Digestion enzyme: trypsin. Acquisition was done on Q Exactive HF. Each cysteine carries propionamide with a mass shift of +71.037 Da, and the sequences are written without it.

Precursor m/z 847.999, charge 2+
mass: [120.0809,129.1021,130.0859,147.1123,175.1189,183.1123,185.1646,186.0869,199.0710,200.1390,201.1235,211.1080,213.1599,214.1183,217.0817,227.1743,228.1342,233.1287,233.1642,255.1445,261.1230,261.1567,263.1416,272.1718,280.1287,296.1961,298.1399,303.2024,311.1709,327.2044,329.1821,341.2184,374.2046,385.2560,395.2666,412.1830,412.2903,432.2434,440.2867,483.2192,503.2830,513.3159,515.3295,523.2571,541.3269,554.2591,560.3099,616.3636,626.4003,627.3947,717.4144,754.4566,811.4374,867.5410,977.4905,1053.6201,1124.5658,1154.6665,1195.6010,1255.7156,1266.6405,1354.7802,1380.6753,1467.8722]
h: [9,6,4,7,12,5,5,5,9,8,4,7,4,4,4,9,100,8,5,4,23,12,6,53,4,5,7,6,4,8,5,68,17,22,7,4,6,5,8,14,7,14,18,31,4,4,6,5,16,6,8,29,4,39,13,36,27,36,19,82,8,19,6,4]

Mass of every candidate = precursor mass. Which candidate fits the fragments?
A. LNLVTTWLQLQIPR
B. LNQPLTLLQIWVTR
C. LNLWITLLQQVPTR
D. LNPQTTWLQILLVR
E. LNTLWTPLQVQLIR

Chosen: A (LNLVTTWLQLQIPR). A count of matched b and y ions gives 15 for A, 3 for B, 5 for C, 3 for D and 4 for E.

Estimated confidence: very high
Marked peaks:
y1	175.12
y2	272.17
y3	385.26
y4	513.32
y5	626.40
y6	754.46
y7	867.54
y8	1053.62
y9	1154.67
y10	1255.72
y11	1354.78
y12	1467.87
b2	228.13
b3	341.22
b4	440.29
y2-NH3	255.14
b2-NH3	211.11
b7-NH3	811.44
a2	200.14
a4	412.29
internal VT-H2O	183.11
internal LV-CO	185.16
internal VT	201.12
internal LV	213.16
internal NLV	327.20
Further peaks fit a co-eluting peptide: ESVNAAFEMTLAEGVK (2+, m/z 848.42): y1 147.11, b2 217.08, y3 303.20, y4 432.24, y5 503.28, y6 616.36, y7 717.41, y9 977.49, y10 1124.57, y11 1195.60, y12 1266.64, y13 1380.68